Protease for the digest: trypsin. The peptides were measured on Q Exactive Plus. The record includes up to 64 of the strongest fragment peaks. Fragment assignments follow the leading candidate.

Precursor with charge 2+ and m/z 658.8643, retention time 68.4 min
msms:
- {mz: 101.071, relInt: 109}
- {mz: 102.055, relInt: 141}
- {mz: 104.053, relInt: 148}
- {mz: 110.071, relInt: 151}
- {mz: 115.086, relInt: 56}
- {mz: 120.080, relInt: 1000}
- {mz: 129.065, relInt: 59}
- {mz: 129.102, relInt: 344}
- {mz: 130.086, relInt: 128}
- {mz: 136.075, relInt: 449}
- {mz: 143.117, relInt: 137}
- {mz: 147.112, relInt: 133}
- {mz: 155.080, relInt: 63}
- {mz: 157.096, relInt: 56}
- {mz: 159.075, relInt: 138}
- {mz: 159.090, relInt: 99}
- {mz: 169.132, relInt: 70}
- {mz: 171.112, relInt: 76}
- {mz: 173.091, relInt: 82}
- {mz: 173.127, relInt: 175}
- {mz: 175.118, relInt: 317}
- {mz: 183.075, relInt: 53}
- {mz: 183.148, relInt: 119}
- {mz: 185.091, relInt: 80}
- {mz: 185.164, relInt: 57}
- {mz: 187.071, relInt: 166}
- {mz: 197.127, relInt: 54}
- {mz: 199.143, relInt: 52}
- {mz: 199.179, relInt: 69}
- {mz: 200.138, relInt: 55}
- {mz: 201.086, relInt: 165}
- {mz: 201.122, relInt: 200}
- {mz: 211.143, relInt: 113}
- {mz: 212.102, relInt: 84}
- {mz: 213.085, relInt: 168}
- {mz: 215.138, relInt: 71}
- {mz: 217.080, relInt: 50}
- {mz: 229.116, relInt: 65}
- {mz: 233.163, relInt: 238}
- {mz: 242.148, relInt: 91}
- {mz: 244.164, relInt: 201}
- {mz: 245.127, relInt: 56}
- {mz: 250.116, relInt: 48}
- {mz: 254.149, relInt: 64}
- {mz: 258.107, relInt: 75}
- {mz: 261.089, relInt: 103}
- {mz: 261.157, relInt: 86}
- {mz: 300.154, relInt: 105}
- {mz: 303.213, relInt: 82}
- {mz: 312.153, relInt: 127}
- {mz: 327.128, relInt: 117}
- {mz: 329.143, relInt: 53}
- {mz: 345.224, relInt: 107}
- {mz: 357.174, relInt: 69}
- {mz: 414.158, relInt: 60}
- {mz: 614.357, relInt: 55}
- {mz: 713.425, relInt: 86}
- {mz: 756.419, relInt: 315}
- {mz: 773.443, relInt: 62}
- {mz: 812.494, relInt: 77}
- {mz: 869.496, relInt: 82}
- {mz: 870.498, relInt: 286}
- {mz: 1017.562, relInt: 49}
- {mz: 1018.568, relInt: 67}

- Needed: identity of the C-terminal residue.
  Arginine (R)

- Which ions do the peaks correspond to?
  - y1, 175.118
- y3, 345.224
- y7, 773.443
- y8, 870.498
- y9, 1017.562
- b2, 201.086
- b3, 300.154
- y7-NH3, 756.419
- b2-H2O, 183.075
- a1, 102.055
- a2, 173.091
- imm F, 120.080

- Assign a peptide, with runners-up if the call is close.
  EAVFPLLSDGLR [near certain]

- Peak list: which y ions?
  y1, y3, y7, y8 and y9.